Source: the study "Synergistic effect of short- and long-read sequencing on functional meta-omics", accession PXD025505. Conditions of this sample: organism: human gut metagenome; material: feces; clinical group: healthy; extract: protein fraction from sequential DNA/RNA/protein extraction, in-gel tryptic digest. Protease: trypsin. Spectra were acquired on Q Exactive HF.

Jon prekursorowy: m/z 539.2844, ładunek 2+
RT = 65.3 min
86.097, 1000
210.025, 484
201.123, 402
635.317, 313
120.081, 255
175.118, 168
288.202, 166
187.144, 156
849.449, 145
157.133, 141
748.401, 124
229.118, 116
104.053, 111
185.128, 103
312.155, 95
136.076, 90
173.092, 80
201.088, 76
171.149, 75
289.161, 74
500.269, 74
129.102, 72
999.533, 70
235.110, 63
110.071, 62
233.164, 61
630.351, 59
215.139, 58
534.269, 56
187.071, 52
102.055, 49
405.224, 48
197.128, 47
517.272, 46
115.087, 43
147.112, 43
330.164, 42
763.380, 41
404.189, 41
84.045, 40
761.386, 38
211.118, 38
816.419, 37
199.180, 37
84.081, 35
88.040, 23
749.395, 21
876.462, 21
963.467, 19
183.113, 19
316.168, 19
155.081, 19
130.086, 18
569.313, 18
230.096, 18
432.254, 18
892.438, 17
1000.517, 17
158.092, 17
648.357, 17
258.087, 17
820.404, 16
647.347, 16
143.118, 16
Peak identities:
E-H2O immonium: 84.045
L/I immonium: 86.097
a1: 88.040
E immonium: 102.055
M immonium: 104.053
y1-NH3: 158.092
y1: 175.118
int(LT-CO): 187.144
int(LT-H2O): 197.128
a2: 201.123
int(LT): 215.139
b2: 229.118
b3-H2O: 312.155
b3: 330.164
y3: 405.224
y4: 534.269
y5: 635.317
y6: 748.401
y7: 849.449
Proposed peptide: DLTITEMVR
Confidence: secure, 99%
Molecular formula: C45H80N12O16S
Calculated monoisotopic mass: 1076.5536 Da
Matched intensity: 52%
Bond coverage: 6 of 8
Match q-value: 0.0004
Order not shown by the fragments: D1-L2, M7-V8